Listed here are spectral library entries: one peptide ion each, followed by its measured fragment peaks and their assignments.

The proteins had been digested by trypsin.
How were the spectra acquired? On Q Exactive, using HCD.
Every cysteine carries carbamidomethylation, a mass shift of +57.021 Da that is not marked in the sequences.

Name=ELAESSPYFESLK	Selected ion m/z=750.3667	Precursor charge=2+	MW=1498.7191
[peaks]
- 102.055;16 [a1]
- 140.127;6
- 147.113;10 [y1]
- 167.020;18
- 173.094;14
- 178.053;13
- 187.208;8
- 197.129;21
- 199.071;9
- 201.087;60 [int AE]
- 210.025;12
- 215.139;100 [a2]
- 225.124;19 [b2-H2O]
- 243.133;43 [b2]
- 261.125;10 [int PY]
- 264.618;7
- 268.165;8
- 288.122;7
- 296.160;24 [b3-H2O]
- 314.171;14 [b3]
- 347.231;22 [y3]
- 442.231;9 [y7 2+]
- 476.275;15 [y4]
- 537.235;14 [int PYFE]
- 623.338;25 [y5]
- 693.296;9
- 742.319;8
- 786.401;18 [y6]
- 883.454;84 [y7]
- 970.486;39 [y8]
- 1057.520;50 [y9]
- 1168.558;13 [y10-H2O]
- 1186.546;16
- 1257.616;43
- 1258.598;23
//
Match probability: 99%

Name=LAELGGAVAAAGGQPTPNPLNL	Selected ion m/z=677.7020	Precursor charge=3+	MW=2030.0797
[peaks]
- 107.050;15
- 115.051;21
- 129.066;17
- 132.077;11
- 132.103;21 [y1]
- 135.081;14
- 157.133;13 [a2]
- 163.112;100
- 170.135;11
- 171.114;11
- 178.053;24
- 183.150;27
- 184.108;15
- 185.129;41 [b2]
- 186.088;19 [int GGA]
- 187.108;11
- 197.129;33
- 200.139;20
- 201.088;12
- 210.025;65
- 211.145;13
- 212.105;55
- 228.135;17 [y2-H2O]
- 229.119;46 [y2-NH3]
- 243.110;14 [int GGQ]
- 246.145;45 [y2]
- 296.198;13
- 297.202;17
- 309.154;12 [int PNP]
- 314.173;23 [b3]
- 325.188;22 [int NPL]
- 326.173;16
- 391.723;21
- 394.243;12
- 395.259;14
- 410.203;49 [int PTPN]
- 416.848;11
- 422.241;25 [int PNPL]
- 426.156;11
- 427.245;20
- 444.339;11
- 456.282;33 [y4]
- 462.277;16
- 463.280;25
- 499.249;13
- 507.254;13 [int PTPNP]
- 536.282;16 [int PNPLN]
- 538.265;13
- 612.338;30 [b7]
- 620.336;13 [int PTPNPL]
- 650.338;14
- 667.376;32 [y6]
- 669.357;24
- 711.400;26 [b8]
- 717.359;15
- 735.373;13
- 740.385;13
- 782.441;34 [b9]
- 853.468;20 [b10]
- 865.475;30 [y8]
- 1192.600;41
//
Match probability: 99%

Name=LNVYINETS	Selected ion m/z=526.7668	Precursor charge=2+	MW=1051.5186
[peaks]
- 102.055;21 [imm(E)]
- 106.050;35 [y1]
- 107.049;10
- 110.071;9
- 120.081;16
- 130.065;8
- 135.081;10
- 136.075;27 [imm(Y)]
- 159.091;6
- 163.112;23
- 175.119;8
- 176.021;5
- 178.053;5
- 183.113;17
- 183.149;9
- 186.124;6 [int NV-CO]
- 189.086;16 [y2-H2O]
- 199.958;6
- 200.139;13 [a2]
- 207.098;31 [y2]
- 210.024;8
- 211.108;17 [b2-NH3]
- 212.020;6
- 214.119;7 [int NV]
- 216.098;8 [int NE-CO]
- 226.082;12 [int NE-H2O]
- 227.065;5
- 228.134;100 [b2]
- 231.931;10
- 235.144;6 [int VY-CO]
- 244.093;38 [int NE]
- 249.160;14 [int YI-CO]
- 263.140;10 [int VY]
- 272.172;13
- 275.953;21
- 277.155;10 [int YI]
- 282.108;5
- 282.182;17
- 300.117;5
- 310.108;5
- 327.203;47 [b3]
- 340.149;5
- 345.139;10 [int NET]
- 357.178;9 [int INE]
- 377.181;21 [int NVY]
- 391.192;9
- 409.229;6
- 415.146;5
- 432.179;5 [y4-H2O]
- 445.245;15
- 462.273;12 [a4]
- 473.243;9 [b4-NH3]
- 490.264;18 [b4]
- 498.333;11
- 520.239;8 [int YINE]
- 546.292;6
- 619.311;7
- 666.141;4
- 717.390;8 [b6]
- 846.429;7 [b7]
- 880.479;6
//
Match probability: 99%

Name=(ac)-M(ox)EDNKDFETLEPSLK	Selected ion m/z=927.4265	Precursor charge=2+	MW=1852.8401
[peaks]
- 102.055;8 [imm(E)]
- 105.072;4
- 129.102;19 [y1-H2O]
- 130.086;9 [y1-NH3]
- 143.118;13
- 147.113;19 [y1]
- 167.020;4
- 167.081;7 [int PS-H2O]
- 171.113;7
- 178.053;11
- 185.092;9 [int PS]
- 186.125;8
- 190.053;30 [b1]
- 210.025;8
- 226.117;5
- 260.196;17 [y2]
- 280.166;9 [int PSL-H2O]
- 285.156;15
- 298.176;7 [int PSL]
- 344.183;4 [int ETL]
- 347.229;10 [y3]
- 350.212;4
- 356.228;4
- 373.168;4
- 426.274;12 [y4-H2O]
- 444.282;100 [y4]
- 452.177;8
- 493.197;6
- 555.313;11 [y5-H2O]
- 573.323;11 [y5]
- 577.299;5
- 691.354;6
- 727.290;7 [b6-CH4SO]
- 772.924;5
- 787.450;8 [y7]
- 791.292;6 [b6]
- 804.419;6
- 804.846;4
- 852.899;5
- 886.912;5
- 895.421;27 [prec-CH4SO 2+]
- 916.492;15 [y8]
- 918.919;6 [prec-NH3 2+]
- 932.479;7
- 1047.502;11
- 1048.514;22
- 1063.558;12 [y9]
- 1178.584;19 [y10]
- 1306.687;5 [y11]
- 1307.700;5 [y11 isotope]
- 1410.539;8
//
Match probability: 99%

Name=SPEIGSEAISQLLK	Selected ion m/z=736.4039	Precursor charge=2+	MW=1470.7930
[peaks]
- 102.055;19 [imm(E)]
- 129.102;6 [y1-H2O]
- 130.086;4 [y1-NH3]
- 147.113;9 [y1]
- 157.097;32 [a2]
- 167.081;4 [b2-H2O]
- 178.053;3
- 180.946;2
- 185.092;45 [b2]
- 199.108;7 [int PE-CO]
- 210.026;4
- 215.139;9 [int EI-CO]
- 216.098;5 [int SQ]
- 217.082;2 [int SE]
- 220.644;2
- 227.103;25 [int PE]
- 227.175;2 [int LL]
- 243.133;3 [int EI]
- 260.197;9 [y2]
- 263.100;2
- 286.140;7 [a3]
- 296.124;17 [b3-H2O]
- 314.135;100 [b3]
- 329.181;6 [int ISQ]
- 340.186;7 [int PEI]
- 345.141;5 [int GSEA]
- 371.153;3
- 373.282;7 [y3]
- 399.224;16 [a4]
- 401.204;2 [int SEAI]
- 409.204;3 [b4-H2O]
- 427.220;11 [b4]
- 442.269;3 [y8-H2O 2+]
- 458.224;6
- 466.230;3 [b5-H2O]
- 484.240;5 [b5]
- 501.339;6 [y4]
- 569.255;2
- 571.302;2
- 588.371;24 [y5]
- 655.304;3
- 673.320;4
- 692.883;9 [y13 2+]
- 700.325;3
- 701.461;11 [y6]
- 711.355;2
- 727.394;2 [prec-H2O 2+]
- 768.382;4
- 771.351;6 [b8]
- 772.491;17 [y7]
- 786.399;10
- 797.410;3
- 845.328;2
- 884.433;3 [b9]
- 899.481;6
- 901.537;11 [y8]
- 988.568;22 [y9]
- 1027.576;5 [y10-H2O]
- 1028.544;4
- 1045.589;99 [y10]
- 1158.673;36 [y11]
- 1269.690;5
- 1270.676;2
- 1287.719;17 [y12]
//
Match probability: 99%